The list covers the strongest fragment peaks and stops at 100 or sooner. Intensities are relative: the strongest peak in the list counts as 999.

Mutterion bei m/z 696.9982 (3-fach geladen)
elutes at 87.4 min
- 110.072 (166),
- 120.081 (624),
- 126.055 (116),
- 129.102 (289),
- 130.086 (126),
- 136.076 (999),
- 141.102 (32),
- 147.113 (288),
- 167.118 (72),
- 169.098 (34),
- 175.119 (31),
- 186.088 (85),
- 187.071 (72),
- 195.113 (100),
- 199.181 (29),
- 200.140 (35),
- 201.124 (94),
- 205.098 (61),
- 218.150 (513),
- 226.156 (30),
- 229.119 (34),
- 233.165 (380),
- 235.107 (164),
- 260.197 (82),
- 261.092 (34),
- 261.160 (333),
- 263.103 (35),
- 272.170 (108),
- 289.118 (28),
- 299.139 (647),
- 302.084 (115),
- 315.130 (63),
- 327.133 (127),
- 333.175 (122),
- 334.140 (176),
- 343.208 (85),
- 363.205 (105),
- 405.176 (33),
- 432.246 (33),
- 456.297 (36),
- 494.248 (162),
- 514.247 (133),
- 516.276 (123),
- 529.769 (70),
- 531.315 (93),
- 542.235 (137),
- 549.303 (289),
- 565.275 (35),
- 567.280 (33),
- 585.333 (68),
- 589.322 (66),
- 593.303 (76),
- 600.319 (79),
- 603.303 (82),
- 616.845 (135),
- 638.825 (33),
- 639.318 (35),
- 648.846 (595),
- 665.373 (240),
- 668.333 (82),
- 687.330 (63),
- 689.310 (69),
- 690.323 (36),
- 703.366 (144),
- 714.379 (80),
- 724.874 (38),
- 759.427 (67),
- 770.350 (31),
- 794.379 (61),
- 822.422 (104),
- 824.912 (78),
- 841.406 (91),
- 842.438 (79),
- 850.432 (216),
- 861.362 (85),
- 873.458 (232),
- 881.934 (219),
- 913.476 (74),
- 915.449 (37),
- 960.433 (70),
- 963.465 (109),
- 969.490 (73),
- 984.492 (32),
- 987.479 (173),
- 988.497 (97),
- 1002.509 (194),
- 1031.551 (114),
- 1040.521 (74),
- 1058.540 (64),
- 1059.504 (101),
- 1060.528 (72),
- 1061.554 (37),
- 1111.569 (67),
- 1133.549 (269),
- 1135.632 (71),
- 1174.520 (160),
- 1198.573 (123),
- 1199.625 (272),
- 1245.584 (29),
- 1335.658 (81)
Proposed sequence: YYNAEIHSAAFC(cam)LPSFAK
ID confidence: 99%
Not ruled out: none found
Elemental formula: C97H137N23O27S; Bond coverage: 12 of 17
Fragment assignments:
110.07 imm(H)
120.08 imm(F)
129.10 y1-H2O
130.09 y1-NH3
136.08 imm(Y)
147.11 y1
200.14 y2-H2O
201.12 y2-NH3
218.15 y2
299.14 a2
315.13 int NAE
327.13 b2
549.30 y5
668.33 y12++
724.87 y13++
822.42 y7
824.91 y15++
881.93 y16++
960.43 b8-H2O
963.47 y17++
969.49 y8
1040.52 y9
1111.57 y10
1335.66 y12
Further peaks fit a co-eluting peptide: DAFAHFGDVVDAK/2 at m/z 696.33, with b2 187.07, y3 333.18, b3 334.14, b4 405.18, y4 432.25, y5 531.32, b5 542.24, b6 689.31, y7 703.37, y8 850.43, b11 1174.52

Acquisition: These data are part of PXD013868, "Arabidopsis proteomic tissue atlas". The sample material stems from Arabidopsis thaliana. Experimental condition: strain: Columbia-0; genotype: wild type. Protein cleavage by trypsin. Mass spectrometer: Q Exactive HF. Fragmentation method: HCD.